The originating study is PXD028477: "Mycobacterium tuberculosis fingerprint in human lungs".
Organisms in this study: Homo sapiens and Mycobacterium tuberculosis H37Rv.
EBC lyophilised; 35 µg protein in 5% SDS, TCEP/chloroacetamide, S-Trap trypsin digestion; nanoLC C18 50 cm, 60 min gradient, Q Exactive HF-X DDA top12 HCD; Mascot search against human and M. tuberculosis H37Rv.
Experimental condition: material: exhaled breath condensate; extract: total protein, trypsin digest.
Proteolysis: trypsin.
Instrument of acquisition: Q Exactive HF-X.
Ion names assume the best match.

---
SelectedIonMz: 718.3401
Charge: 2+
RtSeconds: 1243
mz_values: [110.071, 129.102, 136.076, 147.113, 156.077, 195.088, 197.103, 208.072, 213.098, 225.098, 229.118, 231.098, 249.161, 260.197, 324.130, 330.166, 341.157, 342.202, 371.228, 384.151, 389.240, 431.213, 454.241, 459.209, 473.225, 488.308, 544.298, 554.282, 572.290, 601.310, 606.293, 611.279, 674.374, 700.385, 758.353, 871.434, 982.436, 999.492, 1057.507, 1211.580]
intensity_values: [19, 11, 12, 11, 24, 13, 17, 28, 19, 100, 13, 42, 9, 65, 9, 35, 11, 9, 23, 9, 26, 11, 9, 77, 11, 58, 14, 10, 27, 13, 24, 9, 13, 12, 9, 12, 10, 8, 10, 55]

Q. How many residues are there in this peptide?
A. Number of residues: 14.

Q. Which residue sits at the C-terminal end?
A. Histidine (H)

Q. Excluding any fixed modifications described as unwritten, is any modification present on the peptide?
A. Negative.

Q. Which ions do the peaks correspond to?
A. b2 225.098, y12 1211.580, y1 156.077, y12^2+ 606.293, y2 213.098, H immonium 110.071, a2 197.103, y2-18 195.088, y5 601.310, y3 341.157, y10 1057.507, b10 982.436, y4 454.241, internal-PGGGD 384.151, y3-17 324.130

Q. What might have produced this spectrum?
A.
- SHPGGGDQVFIQGH [99%]

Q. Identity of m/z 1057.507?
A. At m/z 1057.507: y10, corresponding to the last 10 residues (GGDQVFIQGH), charge 1+.